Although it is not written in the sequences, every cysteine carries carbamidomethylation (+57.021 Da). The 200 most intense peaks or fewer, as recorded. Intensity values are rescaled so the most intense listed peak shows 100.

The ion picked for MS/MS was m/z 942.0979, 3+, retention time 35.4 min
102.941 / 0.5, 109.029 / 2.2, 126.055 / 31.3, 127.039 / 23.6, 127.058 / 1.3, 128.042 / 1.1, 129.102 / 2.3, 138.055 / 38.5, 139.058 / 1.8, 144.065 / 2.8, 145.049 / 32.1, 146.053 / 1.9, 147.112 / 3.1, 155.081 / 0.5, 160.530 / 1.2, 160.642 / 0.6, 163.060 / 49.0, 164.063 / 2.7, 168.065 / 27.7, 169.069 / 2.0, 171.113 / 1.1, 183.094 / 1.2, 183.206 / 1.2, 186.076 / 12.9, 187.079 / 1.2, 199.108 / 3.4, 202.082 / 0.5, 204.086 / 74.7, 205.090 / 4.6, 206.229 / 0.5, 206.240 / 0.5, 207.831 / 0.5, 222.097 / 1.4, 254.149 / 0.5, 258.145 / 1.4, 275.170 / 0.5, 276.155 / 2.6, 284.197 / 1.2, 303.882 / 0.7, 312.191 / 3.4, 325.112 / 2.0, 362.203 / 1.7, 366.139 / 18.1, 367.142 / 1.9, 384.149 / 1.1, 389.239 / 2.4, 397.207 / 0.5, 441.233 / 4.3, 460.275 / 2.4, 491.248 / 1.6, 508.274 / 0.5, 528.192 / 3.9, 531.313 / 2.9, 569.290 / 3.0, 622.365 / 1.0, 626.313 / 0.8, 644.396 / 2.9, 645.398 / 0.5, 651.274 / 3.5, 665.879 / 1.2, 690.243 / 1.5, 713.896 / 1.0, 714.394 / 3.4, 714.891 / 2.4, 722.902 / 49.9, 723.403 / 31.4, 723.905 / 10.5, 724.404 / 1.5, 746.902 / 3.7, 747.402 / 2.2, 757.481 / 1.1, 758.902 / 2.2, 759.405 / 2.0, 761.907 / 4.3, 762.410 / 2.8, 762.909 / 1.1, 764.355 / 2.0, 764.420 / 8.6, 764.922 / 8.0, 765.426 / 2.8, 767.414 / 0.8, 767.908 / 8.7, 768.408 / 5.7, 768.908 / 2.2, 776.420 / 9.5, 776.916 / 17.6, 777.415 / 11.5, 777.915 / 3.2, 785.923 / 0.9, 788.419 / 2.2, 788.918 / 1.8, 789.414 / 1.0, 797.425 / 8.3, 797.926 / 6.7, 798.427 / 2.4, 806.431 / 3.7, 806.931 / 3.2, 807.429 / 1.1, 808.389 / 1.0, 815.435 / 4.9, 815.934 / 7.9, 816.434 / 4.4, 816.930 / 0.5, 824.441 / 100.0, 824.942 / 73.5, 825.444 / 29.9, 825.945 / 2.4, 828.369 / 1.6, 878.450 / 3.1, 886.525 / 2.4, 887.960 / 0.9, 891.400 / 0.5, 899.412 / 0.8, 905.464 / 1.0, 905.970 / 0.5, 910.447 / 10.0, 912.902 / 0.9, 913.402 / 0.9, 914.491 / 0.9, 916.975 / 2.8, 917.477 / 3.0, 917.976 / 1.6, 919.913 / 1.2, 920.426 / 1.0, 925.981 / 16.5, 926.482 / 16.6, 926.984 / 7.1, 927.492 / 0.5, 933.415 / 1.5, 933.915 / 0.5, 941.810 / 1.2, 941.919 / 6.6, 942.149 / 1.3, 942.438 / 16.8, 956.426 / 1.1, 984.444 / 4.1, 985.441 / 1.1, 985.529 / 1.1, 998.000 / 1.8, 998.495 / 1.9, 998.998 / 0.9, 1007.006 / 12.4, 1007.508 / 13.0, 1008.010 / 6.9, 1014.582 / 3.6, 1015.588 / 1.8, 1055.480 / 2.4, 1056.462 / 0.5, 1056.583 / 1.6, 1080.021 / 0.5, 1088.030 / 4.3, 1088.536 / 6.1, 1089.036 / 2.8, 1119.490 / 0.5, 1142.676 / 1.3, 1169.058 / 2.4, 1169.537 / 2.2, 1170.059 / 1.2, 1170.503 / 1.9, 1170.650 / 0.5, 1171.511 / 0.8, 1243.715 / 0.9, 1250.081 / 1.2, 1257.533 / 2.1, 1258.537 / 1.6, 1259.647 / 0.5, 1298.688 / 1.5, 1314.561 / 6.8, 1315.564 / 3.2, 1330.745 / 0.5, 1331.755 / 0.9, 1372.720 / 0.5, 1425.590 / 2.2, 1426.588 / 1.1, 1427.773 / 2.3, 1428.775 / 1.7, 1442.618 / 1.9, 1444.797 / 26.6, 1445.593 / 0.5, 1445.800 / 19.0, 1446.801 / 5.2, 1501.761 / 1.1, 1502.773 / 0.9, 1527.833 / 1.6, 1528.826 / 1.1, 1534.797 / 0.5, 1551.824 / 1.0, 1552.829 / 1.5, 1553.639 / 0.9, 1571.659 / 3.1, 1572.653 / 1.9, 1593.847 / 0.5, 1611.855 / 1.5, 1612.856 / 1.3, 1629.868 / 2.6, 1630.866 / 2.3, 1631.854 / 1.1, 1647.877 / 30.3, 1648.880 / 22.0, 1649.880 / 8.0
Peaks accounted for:
m/z 147.112: y1
m/z 276.155: y2
m/z 389.239: y3
m/z 460.275: y4
m/z 531.313: y5
m/z 644.396: y6
m/z 757.481: y7
m/z 886.525: y8
m/z 1014.582: y9
m/z 1142.676: y10
m/z 665.879: y12++
m/z 985.529: b9
m/z 1298.688: b12
m/z 129.102: y1-H2O
m/z 258.145: y2-H2O
m/z 138.055: oxonium HexNAc fragment
m/z 144.065: oxonium HexNAc fragment
m/z 168.065: oxonium HexNAc-2H2O
m/z 186.076: oxonium HexNAc-H2O
m/z 204.086: oxonium HexNAc
m/z 366.139: oxonium HexHexNAc
m/z 528.192: oxonium Hex2HexNAc
m/z 722.902: Y0++
m/z 824.441: Y1++
m/z 925.981: Y2++
m/z 1007.006: Y3++
m/z 1088.030: Y4++
m/z 1169.058: Y5++
m/z 1444.797: Y0
m/z 1647.877: Y1
m/z 139.058: oxonium HexNAc fragment 13C
m/z 169.069: oxonium HexNAc-2H2O 13C
m/z 187.079: oxonium HexNAc-H2O 13C
m/z 205.090: oxonium HexNAc 13C
m/z 367.142: oxonium HexHexNAc 13C
m/z 645.398: y6 13C
m/z 723.403: Y0++ 13C
m/z 723.905: Y0++ 13C2
m/z 724.404: Y0++ 13C3
m/z 824.942: Y1++ 13C
m/z 825.444: Y1++ 13C2
m/z 825.945: Y1++ 13C3
m/z 926.482: Y2++ 13C
m/z 926.984: Y2++ 13C2
m/z 927.492: Y2++ 13C3
m/z 1007.508: Y3++ 13C
m/z 1008.010: Y3++ 13C2
m/z 1015.588: y9 13C
m/z 1088.536: Y4++ 13C
m/z 1089.036: Y4++ 13C2
m/z 1445.800: Y0 13C
m/z 1446.801: Y0 13C2
m/z 1648.880: Y1 13C
m/z 1649.880: Y1 13C2
ID: N[Glycan:HexNAc2Hex6]STKQEILAALEK as its M+1 isotope (90%)
Mods: an N-glycan of composition HexNAc2Hex6 on N1
Share of listed intensity explained: 60%
Backbone bonds with an ion: 11 of 12
Measured neutral mass: 2823.272 Da (M+1 peak)

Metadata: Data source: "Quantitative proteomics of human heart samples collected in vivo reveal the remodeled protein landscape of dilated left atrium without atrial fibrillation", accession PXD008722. The sample material stems from Homo sapiens. Conditions of this sample: material: right atrium biopsy; clinical group: mitral valve regurgitation; fraction: 4. Peptides were produced with trypsin as the protease. The peptide ions were fragmented by HCD; the mass spectrometer was Q Exactive.